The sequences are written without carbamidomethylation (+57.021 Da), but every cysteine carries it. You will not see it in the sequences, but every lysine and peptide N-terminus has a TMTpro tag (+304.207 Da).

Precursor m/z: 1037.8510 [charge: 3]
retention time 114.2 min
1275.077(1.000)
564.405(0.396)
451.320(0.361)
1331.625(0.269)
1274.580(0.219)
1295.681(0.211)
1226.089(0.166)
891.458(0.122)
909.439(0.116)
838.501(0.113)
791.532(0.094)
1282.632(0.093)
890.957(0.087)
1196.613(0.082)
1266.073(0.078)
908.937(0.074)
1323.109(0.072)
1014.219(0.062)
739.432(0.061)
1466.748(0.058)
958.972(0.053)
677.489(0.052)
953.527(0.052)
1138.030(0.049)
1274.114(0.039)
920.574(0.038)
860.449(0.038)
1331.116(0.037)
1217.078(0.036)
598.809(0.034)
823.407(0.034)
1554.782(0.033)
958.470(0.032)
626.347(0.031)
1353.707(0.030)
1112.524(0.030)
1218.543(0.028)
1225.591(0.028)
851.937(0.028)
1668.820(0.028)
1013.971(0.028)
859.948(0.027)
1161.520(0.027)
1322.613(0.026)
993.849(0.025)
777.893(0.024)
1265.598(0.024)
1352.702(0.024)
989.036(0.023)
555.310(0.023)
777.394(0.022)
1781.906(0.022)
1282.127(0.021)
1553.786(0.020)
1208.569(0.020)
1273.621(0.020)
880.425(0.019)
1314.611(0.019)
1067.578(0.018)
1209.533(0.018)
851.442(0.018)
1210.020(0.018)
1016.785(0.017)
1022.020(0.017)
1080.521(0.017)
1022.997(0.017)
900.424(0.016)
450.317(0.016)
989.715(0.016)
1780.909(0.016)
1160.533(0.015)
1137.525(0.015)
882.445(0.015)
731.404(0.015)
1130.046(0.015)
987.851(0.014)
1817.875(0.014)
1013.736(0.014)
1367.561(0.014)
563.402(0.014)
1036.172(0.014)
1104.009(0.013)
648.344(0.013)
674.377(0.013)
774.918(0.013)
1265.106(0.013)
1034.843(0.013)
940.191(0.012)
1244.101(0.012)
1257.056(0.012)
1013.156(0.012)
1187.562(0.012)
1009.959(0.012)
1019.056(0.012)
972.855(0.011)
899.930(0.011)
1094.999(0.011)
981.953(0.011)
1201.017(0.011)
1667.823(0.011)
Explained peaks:
  451.320 y1
  564.405 y2
  677.489 y3
  791.532 y4
  920.574 y5
  823.407 y11^2
  880.425 y12^2
  908.937 y13^2
  958.470 y14^2
  1022.997 y15^2
  1137.525 y17^2
  555.310 b2
  626.347 b3
  739.432 b4
  838.501 b5
  953.527 b6
  1067.578 b7
  1196.613 b8
  1295.681 b9
  1352.702 b10
  1466.748 b11
  1553.786 b12
  1667.823 b13
  1780.909 b14
  1314.611 y8-17
  859.948 y13-98^2
  899.930 y13-18^2
  900.424 y13-17^2
  860.449 y13-98^2 M+1
  909.439 y13^2 M+1
  958.972 y14^2 M+1
  1353.707 b10 M+1
  1554.782 b12 M+1
  1781.906 b14 M+1
Call: SYALVDNEVGNSNIS(ph)DEENIIK
Confidence: very strong, 99%
Formula: C118[13C]14H214N29[15N]4O50P
Monoisotopic mass: 3110.5306 Da
Share of listed intensity explained: 41%
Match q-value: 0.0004
From protein: RNA-binding protein, putative (PF3D7_0605100, C6KSP9)

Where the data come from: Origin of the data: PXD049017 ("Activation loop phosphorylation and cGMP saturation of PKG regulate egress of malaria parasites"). Species: Plasmodium falciparum 3D7. Conditions of this sample: strain: 3D7; material: schizonts; treatment: compound 2 for 2 h then washout for 15 min; extract: phosphopeptides (SMOAC TiO2 and Fe-NTA), high pH reversed-phase fraction; tmt mix: PKG-GFP control, pkg T695A and pkg T695E lines (rapamycin treated), 3 biological x 2 technical replicates; fraction: 4. Digested with trypsin. Instrument: Orbitrap Eclipse; fragmentation: CID.